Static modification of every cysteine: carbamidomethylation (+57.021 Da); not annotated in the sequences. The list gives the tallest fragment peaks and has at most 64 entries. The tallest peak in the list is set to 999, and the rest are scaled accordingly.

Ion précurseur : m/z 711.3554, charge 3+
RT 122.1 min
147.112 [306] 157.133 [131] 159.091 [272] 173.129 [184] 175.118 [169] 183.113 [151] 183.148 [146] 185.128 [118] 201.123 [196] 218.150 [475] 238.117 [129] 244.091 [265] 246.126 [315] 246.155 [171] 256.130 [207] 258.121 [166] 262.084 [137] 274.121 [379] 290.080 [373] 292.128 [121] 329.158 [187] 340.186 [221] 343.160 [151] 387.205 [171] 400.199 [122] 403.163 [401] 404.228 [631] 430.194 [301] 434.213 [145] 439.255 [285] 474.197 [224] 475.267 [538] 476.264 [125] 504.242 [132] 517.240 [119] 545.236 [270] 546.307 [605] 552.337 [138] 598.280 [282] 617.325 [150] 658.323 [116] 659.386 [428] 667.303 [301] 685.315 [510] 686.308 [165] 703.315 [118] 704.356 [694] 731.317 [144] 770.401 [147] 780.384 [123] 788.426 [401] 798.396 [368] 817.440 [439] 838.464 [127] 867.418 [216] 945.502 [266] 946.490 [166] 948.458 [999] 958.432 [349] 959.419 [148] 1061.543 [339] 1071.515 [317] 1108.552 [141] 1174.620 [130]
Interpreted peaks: 147.112 -> y1, 157.133 -> internal-IA-28, 159.091 -> immonium W, 185.128 -> internal-IA, 201.123 -> y2-17, 218.150 -> y2, 238.117 -> internal-PAS-18, 246.126 -> internal-IC-28, 256.130 -> internal-PAS, 258.121 -> internal-AW, 262.084 -> internal-CE-28, 274.121 -> internal-IC, 290.080 -> internal-CE, 329.158 -> internal-AAW, 343.160 -> b7^2, 387.205 -> y3-17, 400.199 -> internal-AAWA, 403.163 -> internal-ICE, 404.228 -> y3, 430.194 -> b4, 474.197 -> internal-CEIA, 475.267 -> y4, 546.307 -> y5, 598.280 -> b6, 659.386 -> y6, 667.303 -> b7-18, 685.315 -> b7, 770.401 -> a8, 780.384 -> b8-18, 788.426 -> y7, 798.396 -> b8, 948.458 -> y8, 958.432 -> b9, 1061.543 -> y9, 1071.515 -> b10, 1174.620 -> y10
Best candidate: DKDAPASICLICEIAAWAK [99%]
PTMs: only the fixed ones; Calculated monoisotopic mass: 2131.0442 Da; Matched intensity: 67%; Bonds covered: 14 of 18; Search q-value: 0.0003; Stretches of unproven order: D1-A4, P5-A6

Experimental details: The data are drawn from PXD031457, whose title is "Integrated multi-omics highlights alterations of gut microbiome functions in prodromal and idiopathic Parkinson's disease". Sample details: organism: human gut metagenome; material: feces. Digestion enzyme: trypsin. Data were collected on Q Exactive HF.